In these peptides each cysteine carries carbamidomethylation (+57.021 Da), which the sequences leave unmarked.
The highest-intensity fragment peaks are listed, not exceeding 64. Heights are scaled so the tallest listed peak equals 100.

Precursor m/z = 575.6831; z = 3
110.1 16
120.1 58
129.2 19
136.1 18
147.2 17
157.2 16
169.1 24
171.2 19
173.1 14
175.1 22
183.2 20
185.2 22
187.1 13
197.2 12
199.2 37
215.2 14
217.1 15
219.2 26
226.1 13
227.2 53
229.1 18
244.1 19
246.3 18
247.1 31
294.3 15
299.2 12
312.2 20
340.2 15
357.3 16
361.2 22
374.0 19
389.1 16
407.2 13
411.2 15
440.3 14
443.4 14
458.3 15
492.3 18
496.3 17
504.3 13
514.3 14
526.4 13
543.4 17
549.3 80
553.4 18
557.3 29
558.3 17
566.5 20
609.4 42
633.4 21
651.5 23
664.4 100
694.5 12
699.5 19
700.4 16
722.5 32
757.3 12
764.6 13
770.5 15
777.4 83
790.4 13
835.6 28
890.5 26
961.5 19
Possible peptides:
  ILLPLTLAILDGMSVR, probability 0.99
Formula: C79H141N19O21S
Error: +0.3 ppm
Matched intensity: 42%
Bonds covered: 11 of 15
Precursor neutral mass: 1724.027 Da
Stretches of unproven order: P4-T6, S14-V15
Ions assigned:
110.1 16 ?
120.1 58 ?
129.2 19 ?
136.1 18 ?
147.2 17 ?
157.2 16 ?
169.1 24 ?
171.2 19 ?
173.1 14 ?
175.1 22 y1
183.2 20 ?
185.2 22 ?
187.1 13 ?
197.2 12 ?
199.2 37 a2
215.2 14 ?
217.1 15 ?
219.2 26 ?
226.1 13 ?
227.2 53 b2
229.1 18 ?
244.1 19 ?
246.3 18 ?
247.1 31 y4 2+
294.3 15 ?
299.2 12 ?
312.2 20 a3
340.2 15 b3
357.3 16 ?
361.2 22 y3
374.0 19 ?
389.1 16 ?
407.2 13 ?
411.2 15 ?
440.3 14 ?
443.4 14 ?
458.3 15 ?
492.3 18 y4
496.3 17 ?
504.3 13 ?
514.3 14 ?
526.4 13 ?
543.4 17 ?
549.3 80 y5
553.4 18 ?
557.3 29 ?
558.3 17 ?
566.5 20 ?
609.4 42 ?
633.4 21 b6-H2O
651.5 23 b6
664.4 100 y6
694.5 12 ?
699.5 19 ?
700.4 16 ?
722.5 32 ?
757.3 12 ?
764.6 13 b7
770.5 15 ?
777.4 83 y7
790.4 13 ?
835.6 28 b8
890.5 26 y8
961.5 19 y9

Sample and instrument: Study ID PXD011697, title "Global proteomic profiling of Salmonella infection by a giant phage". Sample source (organism): Salmonella phage SPN3US. Recorded for this sample: material: cells; medium: M9CA medium with glucose. Digestion protease: trypsin. The mass spectrometer used for acquisition was Orbitrap Fusion Lumos. The fragment scans are low resolution (about ±0.5 m/z).